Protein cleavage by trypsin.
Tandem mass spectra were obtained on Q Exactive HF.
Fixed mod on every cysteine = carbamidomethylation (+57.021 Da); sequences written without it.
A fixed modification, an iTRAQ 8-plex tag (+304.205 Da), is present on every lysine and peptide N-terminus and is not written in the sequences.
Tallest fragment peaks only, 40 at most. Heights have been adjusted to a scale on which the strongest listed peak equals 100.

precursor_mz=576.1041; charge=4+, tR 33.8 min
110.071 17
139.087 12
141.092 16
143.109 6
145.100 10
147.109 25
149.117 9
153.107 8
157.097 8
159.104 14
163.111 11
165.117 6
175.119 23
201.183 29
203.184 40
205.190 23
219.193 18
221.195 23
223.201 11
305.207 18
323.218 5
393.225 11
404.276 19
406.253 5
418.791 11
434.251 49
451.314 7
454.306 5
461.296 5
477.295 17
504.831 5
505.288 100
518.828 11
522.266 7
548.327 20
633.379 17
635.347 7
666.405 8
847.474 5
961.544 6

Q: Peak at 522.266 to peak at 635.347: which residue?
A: The observed gap, 113.081, agrees with the residue mass of leucine or isoleucine (L/I), 113.084.

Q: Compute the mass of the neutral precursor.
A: Result 2300.387 Da; calc: (m/z − 1.00728) × 4.

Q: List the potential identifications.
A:
* VKAEPTKIEAFR	high

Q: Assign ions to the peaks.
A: {"175.119": "y1", "404.276": "b1", "633.379": "y8^2", "518.828": "b4^2", "393.225": "y3", "418.791": "b2^2", "522.266": "y4", "635.347": "y5", "454.306": "b3^2"}

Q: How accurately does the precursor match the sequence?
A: The calculated m/z is 576.1069, so the error is -4.8 ppm.